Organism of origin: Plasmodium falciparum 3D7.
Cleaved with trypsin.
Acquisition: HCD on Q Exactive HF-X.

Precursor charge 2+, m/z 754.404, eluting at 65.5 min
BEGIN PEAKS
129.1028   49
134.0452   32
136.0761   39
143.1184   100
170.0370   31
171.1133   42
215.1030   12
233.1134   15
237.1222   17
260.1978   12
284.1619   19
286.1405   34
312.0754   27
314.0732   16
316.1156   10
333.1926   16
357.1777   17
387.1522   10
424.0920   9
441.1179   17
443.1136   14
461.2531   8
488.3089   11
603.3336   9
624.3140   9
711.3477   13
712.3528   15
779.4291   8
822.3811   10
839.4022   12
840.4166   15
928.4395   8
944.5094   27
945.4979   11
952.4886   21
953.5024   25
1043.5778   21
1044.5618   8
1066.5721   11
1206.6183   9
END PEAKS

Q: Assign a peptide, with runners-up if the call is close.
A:
1. ISTYVNNIDIDIK | 0.99

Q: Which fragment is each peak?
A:
129.1028: y1-H2O
136.0761: imm. Y
260.1978: y2
284.1619: b3-H2O
488.3089: y4
603.3336: y5
944.5094: y8
1043.5778: y9

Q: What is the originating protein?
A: Nucleolar protein 56 (PF3D7_1118500, Q8III3), residues 131 to 143.

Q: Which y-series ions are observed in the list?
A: y2, y4, y5, y8 and y9.

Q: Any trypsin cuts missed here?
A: It has none.